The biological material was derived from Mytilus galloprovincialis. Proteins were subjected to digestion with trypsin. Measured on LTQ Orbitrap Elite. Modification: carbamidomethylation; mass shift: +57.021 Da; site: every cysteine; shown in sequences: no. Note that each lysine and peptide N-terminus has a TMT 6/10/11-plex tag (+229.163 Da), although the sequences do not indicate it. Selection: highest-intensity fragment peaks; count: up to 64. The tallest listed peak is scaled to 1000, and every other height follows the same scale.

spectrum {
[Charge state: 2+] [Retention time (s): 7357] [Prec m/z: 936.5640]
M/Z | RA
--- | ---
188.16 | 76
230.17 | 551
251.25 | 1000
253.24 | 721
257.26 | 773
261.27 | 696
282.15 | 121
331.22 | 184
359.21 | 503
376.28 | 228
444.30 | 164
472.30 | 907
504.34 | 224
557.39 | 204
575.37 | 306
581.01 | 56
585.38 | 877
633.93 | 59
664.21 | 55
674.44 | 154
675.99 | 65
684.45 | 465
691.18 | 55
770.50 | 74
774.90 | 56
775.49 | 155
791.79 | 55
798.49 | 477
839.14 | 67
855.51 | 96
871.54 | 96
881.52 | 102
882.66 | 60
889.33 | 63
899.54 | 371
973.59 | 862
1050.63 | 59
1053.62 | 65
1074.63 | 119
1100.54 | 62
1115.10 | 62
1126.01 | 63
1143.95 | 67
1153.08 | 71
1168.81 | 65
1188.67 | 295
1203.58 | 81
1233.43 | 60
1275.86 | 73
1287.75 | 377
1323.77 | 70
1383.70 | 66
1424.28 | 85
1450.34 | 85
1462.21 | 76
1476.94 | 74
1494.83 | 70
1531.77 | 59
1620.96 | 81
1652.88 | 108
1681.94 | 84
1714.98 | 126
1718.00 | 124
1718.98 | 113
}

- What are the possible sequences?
  ELIVNTPTTVAQK
Certainty: high

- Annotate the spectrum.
  230.17,cleaved tag
331.22,a1
359.21,b1
376.28,y1
444.30,a2
472.30,b2
504.34,y2
557.39,a3
575.37,y3
585.38,b3
674.44,y4
684.45,b4
770.50,a5
775.49,y5
798.49,b5
871.54,a6
881.52,b6-H2O
899.54,b6
973.59,y7
1074.63,y8
1188.67,y9
1287.75,y10

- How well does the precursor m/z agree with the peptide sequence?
  Calc. m/z 936.5640, error 0.0 ppm.